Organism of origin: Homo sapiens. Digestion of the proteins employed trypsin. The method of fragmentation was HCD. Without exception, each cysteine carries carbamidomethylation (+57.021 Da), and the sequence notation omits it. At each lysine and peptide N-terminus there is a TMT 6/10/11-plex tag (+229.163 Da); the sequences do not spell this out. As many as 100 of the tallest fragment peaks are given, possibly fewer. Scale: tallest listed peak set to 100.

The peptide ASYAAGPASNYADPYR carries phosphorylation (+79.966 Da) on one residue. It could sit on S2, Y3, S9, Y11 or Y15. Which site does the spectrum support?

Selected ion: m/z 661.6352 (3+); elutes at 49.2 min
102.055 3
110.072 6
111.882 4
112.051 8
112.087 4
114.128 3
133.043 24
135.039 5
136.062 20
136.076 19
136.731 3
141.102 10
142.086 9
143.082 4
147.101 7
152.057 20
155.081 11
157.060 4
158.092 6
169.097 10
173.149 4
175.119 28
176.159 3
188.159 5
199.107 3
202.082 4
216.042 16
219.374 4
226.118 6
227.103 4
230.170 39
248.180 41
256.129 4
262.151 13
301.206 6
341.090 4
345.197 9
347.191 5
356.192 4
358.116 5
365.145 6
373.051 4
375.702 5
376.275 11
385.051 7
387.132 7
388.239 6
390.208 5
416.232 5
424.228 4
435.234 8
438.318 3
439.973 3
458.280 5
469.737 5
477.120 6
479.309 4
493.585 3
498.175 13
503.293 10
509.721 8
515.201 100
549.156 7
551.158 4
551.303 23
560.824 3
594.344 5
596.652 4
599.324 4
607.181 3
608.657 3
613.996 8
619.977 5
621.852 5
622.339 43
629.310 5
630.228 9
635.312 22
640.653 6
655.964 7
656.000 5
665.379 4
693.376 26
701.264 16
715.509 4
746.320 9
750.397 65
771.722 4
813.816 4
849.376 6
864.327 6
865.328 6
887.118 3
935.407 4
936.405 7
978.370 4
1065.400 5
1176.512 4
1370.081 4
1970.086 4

A fit to y3 at 515.201, y4 at 630.228 and y5 at 701.264 is obtained with Y15 and not with Y11. The site that agrees with y3 at 515.201, y4 at 630.228 and y5 at 701.264 is Y15 and not S9. The fragment evidence, y3 at 515.201, b4 at 622.339 and b6 at 750.397, agrees with Y15 but not with Y3. The site turns out to be Y15: ASYAAGPASNYADPY[Phospho]R.

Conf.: secure
Labelled peaks: {"imm(R-NH3)": 112.087, "imm(Y)": 136.076, "y1-NH3": 158.092, "y1": 175.119, "imm(Y(ph))": 216.042, "int AGP": 226.118, "cleaved tag": 230.170, "int PAS": 256.129, "b1": 301.206, "int SNY": 365.145, "b2": 388.239, "y3-NH3": 498.175, "y3": 515.201, "b3": 551.303, "a4": 594.344, "b4": 622.339, "y4": 630.228, "a5": 665.379, "b5": 693.376, "y5": 701.264, "b6": 750.397, "y6": 864.327, "y6 isotope": 865.328, "y7": 978.370, "y8": 1065.400}